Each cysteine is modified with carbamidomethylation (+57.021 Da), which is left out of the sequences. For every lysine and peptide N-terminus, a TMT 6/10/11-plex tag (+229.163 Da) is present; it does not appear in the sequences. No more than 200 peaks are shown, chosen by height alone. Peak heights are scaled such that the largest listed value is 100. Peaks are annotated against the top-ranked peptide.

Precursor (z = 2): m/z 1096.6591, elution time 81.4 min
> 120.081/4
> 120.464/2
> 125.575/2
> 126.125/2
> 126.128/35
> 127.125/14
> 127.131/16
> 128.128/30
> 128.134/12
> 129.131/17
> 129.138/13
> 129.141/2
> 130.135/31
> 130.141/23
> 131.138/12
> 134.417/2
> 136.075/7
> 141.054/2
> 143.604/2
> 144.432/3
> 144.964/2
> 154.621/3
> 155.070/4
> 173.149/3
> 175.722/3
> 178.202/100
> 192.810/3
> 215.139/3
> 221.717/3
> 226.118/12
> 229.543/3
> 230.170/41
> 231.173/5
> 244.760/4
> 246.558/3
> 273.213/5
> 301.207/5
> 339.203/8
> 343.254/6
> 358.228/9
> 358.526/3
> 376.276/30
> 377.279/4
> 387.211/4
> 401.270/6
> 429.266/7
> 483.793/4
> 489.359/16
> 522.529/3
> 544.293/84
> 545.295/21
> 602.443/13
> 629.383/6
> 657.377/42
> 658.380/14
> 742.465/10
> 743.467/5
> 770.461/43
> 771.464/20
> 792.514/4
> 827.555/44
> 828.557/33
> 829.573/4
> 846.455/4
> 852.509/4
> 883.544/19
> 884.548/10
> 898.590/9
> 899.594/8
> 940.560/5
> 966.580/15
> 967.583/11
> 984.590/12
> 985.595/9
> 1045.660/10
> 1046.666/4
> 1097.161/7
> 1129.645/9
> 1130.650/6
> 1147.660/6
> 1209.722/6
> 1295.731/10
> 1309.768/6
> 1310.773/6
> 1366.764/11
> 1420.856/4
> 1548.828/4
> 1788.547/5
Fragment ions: imm. F = 120.081; reporter = 126.125; reporter = 126.128; reporter = 127.125; reporter = 127.131; reporter = 128.128; reporter = 128.134; reporter = 129.131; reporter = 129.138; reporter = 129.141; reporter = 130.135; reporter = 130.141; reporter = 131.138; imm. Y = 136.075; internal-IT = 215.139; internal-PQ = 226.118; tag ion = 230.170; tag ion M+1 = 231.173; a1 = 273.213; b1 = 301.207; internal-PQL = 339.203; b2 = 358.228; y1 = 376.276; y1 M+1 = 377.279; a3 = 401.270; b3 = 429.266; y2 = 489.359; b4 = 544.293; b4 M+1 = 545.295; y3 = 602.443; a5 = 629.383; b5 = 657.377; b5 M+1 = 658.380; a6 = 742.465; a6 M+1 = 743.467; b6 = 770.461; b6 M+1 = 771.464; y5 = 827.555; y5 M+1 = 828.557; b7 = 883.544; b7 M+1 = 884.548; y6 = 898.590; y6 M+1 = 899.594; b8-H2O = 966.580; b8-H2O M+1 = 967.583; b8 = 984.590; b8 M+1 = 985.595; y7 = 1045.660; y7 M+1 = 1046.666; b9-H2O = 1129.645; b9-H2O M+1 = 1130.650; b9 = 1147.660; y9 = 1309.768; y9 M+1 = 1310.773
Call: AGADIIITYFAPQLLK (99%)
Mods: only the fixed ones
Theoretical neutral mass: 2191.3022 Da
Share of listed intensity explained: 78%
Observed mass: 2191.304 Da
Residues whose order the peaks leave open: P12-Q13

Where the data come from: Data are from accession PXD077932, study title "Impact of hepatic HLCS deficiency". The sample was taken from Mus musculus. Protease used: trypsin. How were the spectra acquired? On Orbitrap Fusion Lumos, using HCD.